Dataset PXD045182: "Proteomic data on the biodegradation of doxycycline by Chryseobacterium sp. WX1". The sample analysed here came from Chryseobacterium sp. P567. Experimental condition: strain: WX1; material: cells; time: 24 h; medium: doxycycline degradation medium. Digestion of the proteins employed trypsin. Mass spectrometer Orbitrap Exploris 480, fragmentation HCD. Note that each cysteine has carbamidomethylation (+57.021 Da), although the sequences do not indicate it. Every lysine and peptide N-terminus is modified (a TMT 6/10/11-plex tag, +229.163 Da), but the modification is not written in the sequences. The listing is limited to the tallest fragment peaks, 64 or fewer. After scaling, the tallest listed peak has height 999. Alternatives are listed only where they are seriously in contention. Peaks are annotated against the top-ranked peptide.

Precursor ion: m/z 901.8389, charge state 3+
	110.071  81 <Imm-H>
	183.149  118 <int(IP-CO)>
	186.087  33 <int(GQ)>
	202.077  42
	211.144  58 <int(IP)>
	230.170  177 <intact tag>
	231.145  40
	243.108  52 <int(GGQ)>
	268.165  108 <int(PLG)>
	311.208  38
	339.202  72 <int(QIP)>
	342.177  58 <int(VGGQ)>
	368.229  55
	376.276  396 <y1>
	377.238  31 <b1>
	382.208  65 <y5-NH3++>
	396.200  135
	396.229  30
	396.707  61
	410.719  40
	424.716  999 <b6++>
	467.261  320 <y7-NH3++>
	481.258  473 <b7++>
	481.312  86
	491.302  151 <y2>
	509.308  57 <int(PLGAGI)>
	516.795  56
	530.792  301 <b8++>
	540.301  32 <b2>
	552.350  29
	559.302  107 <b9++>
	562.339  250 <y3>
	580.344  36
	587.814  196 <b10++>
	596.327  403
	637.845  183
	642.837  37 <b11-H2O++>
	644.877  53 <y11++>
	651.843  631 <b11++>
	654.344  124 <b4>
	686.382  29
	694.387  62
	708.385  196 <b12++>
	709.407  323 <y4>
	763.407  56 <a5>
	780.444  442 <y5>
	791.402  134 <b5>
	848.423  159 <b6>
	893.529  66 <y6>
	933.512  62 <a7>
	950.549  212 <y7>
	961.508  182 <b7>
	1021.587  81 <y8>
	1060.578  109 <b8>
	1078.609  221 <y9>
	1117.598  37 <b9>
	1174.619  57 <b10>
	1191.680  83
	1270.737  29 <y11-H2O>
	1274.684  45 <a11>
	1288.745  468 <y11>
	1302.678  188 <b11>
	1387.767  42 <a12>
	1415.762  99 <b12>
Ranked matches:
- FYGGHGIVGGQIPLGAGIAFADK	secure, 99%
Elemental formula: C121[13C]8H197N29[15N]2O32; Calculated monoisotopic mass: 2702.4950 Da; Share of listed intensity explained: 85%; Backbone bonds with an ion: 20 of 22; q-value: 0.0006; Neutral mass: 2702.495 Da